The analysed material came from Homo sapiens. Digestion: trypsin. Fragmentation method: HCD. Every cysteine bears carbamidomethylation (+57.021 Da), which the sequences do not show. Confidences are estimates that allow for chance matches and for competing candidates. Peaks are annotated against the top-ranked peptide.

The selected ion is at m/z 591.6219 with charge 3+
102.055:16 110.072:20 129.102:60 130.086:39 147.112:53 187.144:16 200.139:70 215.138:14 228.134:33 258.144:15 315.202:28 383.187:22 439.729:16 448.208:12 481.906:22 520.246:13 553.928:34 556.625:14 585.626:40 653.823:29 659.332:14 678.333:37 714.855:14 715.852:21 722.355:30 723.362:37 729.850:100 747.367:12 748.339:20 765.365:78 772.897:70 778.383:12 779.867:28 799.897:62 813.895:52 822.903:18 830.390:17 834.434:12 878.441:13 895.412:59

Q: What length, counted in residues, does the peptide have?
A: Length: 15 residues.

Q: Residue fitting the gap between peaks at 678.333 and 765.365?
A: They sit 87.032 apart, and that matches serine (S) (residue mass 87.032).

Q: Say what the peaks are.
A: 102.06 Imm-E, 110.07 Imm-H, 129.10 y1-H2O, 130.09 y1-NH3, 147.11 y1, 187.14 a2, 215.14 b2, 258.14 y2-NH3, 383.19 y6²⁺, 439.73 y7²⁺, 448.21 b8²⁺, 481.91 y12³⁺, 520.25 y13³⁺, 553.93 y14³⁺, 653.82 y11²⁺, 678.33 y5, 722.36 y12²⁺, 748.34 y6-NH3, 765.37 y6, 779.87 y13²⁺, 830.39 y14²⁺, 878.44 y7, 895.41 b8

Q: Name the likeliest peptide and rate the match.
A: LTDHGLEEISSCRQK
Estimated confidence: 99%
Not ruled out: none